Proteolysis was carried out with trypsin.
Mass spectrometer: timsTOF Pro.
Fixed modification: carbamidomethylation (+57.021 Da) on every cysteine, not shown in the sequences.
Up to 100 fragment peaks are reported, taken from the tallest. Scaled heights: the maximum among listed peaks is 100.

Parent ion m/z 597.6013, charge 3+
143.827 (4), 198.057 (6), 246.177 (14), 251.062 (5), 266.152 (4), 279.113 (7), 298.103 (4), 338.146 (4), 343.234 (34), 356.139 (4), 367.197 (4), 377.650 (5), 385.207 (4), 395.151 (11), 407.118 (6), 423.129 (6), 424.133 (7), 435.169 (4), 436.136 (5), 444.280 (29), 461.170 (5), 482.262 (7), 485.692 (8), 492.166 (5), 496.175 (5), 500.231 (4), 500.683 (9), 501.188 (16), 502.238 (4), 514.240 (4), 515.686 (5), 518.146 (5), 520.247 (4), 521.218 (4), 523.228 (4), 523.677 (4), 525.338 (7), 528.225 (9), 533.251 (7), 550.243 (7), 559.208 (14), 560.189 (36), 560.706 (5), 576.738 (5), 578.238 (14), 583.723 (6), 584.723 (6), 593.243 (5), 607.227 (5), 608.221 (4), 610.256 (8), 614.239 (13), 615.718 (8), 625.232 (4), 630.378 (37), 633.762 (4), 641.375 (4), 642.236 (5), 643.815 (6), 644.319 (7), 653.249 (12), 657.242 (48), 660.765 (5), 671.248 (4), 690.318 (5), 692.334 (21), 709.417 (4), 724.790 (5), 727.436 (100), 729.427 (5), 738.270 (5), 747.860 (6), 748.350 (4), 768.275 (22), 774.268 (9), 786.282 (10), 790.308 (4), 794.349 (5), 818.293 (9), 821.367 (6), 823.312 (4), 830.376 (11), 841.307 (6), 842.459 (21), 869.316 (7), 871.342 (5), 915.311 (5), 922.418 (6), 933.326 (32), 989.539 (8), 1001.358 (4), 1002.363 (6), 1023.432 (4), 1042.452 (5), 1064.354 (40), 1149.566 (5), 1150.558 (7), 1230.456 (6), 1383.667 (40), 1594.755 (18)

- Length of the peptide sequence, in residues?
  15 residues long.

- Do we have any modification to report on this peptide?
  Yes, as follows: oxidation on M2.

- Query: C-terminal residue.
  Lysine, K.

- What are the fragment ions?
  - y7, 727.436
- PHCFD internal, 657.242
- y12, 1383.667
- b8, 1064.354
- y6, 630.378
- HCFD internal, 560.189
- y3, 343.234
- y4, 444.280
- y8, 842.459
- y12^2+, 692.334
- y2, 246.177
- b5-64, 578.238
- a5, 614.239
- y14^2+, 830.376
- PHC internal, 395.151
- y9, 989.539
- b10-18^2+, 615.718
- y5-18, 525.338
- PSVTP internal, 482.262
- y11^2+ isotope, 644.319
- y11^2+, 643.815
- y14-18^2+, 821.367
- CFD internal, 423.129
- y13-18^2+, 747.860
- b10-18, 1230.456
- y10, 1149.566
- b12^2+, 724.790
- b6-64, 738.270
- b5, 642.236
- PSVT internal, 385.207
- y7-18, 709.417
- b8-18^2+, 523.677
- y13-17^2+, 748.350

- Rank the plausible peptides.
    MM(ox)EPHCFDPSVTPVK [fairly confident, 85%]
  M(ox)MEPHCFDPSVTPVK [doubtful, 15%]

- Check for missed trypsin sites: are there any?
  The peptide contains none.

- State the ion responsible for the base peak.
  It is y7 at m/z 727.436: the last 7 residues (PSVTPVK), charge 1+.

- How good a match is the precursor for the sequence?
  Referenced to the computed m/z of 597.6019, the error is -0.9 ppm.

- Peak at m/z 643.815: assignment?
  The peak at m/z 643.815 belongs to y11^2+, i.e. the last 11 residues (HCFDPSVTPVK), charge 2+.